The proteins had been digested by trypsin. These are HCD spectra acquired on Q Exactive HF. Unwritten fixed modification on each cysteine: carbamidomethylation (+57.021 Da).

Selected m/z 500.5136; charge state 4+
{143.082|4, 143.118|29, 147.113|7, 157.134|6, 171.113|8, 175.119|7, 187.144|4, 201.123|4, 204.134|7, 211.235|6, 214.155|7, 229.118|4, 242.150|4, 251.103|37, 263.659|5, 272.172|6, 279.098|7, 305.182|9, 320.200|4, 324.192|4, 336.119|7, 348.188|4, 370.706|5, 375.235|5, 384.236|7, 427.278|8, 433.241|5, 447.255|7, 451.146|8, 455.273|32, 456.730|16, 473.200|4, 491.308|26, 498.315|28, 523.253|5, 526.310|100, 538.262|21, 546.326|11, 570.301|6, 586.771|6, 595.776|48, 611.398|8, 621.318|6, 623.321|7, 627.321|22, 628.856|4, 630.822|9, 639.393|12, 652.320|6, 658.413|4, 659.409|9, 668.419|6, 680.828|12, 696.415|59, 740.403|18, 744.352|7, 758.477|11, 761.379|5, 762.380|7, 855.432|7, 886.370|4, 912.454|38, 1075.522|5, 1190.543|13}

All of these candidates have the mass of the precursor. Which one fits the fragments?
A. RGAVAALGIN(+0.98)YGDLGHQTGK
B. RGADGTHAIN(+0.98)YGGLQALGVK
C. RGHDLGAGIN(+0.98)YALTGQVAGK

Answer: A

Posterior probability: 99%
Fragment ions: 143.082 -> AA internal | 143.118 -> AV-CO internal | 147.113 -> y1+ | 171.113 -> AV internal | 201.123 -> IN(+0.98)-CO internal | 204.134 -> y2+ | 229.118 -> IN(+0.98) internal | 242.150 -> AVA internal | 251.103 -> N(+0.98)Y-CO internal | 263.659 -> b6++ | 279.098 -> N(+0.98)Y internal | 305.182 -> y3+ | 320.200 -> b7++ | 336.119 -> N(+0.98)YG internal | 370.706 -> y7++ | 384.236 -> b4+ | 427.278 -> a5+ | 433.241 -> y4+ | 451.146 -> N(+0.98)YGD internal | 455.273 -> b5+ | 456.730 -> y9++ | 498.315 -> a6+ | 526.310 -> b6+ | 538.262 -> y10++ | 570.301 -> y5+ | 586.771 -> y11-H2O++ | 595.776 -> y11++ | 611.398 -> a7+ | 621.318 -> b13-H2O++ | 627.321 -> y6+ | 639.393 -> b7+ | 652.320 -> y12++ | 668.419 -> a8+ | 680.828 -> y13++ | 696.415 -> b8+ | 740.403 -> y7+ | 855.432 -> y8+ | 912.454 -> y9+ | 1075.522 -> y10+ | 1190.543 -> y11+